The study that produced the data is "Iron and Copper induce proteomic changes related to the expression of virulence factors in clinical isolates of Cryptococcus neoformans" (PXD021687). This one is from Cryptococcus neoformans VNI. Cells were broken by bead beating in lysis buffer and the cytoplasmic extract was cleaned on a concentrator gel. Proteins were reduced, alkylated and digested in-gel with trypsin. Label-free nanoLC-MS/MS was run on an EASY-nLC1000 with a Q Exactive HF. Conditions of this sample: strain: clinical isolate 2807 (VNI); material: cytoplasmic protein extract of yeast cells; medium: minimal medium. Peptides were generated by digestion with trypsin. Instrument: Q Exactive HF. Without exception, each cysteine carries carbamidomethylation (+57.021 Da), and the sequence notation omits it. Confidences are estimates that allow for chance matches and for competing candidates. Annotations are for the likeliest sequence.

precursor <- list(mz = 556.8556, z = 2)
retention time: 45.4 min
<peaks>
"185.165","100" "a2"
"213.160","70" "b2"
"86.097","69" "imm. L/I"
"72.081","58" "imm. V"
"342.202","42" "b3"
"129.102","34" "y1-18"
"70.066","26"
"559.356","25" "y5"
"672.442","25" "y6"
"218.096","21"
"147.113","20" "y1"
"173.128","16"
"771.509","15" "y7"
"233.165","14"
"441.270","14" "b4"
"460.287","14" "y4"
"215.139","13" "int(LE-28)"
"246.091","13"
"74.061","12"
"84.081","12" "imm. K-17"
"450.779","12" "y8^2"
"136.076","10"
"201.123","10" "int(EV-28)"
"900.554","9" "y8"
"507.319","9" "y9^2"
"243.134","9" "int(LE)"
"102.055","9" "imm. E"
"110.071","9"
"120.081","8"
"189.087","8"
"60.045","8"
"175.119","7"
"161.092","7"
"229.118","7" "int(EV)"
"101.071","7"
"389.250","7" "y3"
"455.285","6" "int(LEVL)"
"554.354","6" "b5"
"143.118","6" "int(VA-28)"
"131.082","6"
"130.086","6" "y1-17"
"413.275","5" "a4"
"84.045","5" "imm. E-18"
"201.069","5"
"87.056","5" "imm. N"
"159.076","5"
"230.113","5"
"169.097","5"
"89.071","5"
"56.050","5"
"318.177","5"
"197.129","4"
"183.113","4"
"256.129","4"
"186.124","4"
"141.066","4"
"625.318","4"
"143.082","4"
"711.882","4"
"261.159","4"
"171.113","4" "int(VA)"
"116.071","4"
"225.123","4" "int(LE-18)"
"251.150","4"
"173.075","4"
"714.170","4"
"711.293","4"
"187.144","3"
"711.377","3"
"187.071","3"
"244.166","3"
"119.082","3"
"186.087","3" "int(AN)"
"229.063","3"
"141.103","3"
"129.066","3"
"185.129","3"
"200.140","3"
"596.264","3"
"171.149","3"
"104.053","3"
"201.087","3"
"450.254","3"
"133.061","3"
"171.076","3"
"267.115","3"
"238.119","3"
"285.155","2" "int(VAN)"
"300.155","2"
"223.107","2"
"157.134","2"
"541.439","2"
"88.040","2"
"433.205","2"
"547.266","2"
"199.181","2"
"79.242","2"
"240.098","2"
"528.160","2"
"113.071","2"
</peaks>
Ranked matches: {"VLEVLVANKK": "confident, 99%"}
Mods: none | Formula: C51H93N13O14 | Precursor error: +0.1 ppm | Matched intensity: 65% | Source protein: Hsp60-like protein (CNAG_03891, J9VJ21) | Observed mass: 1111.697 Da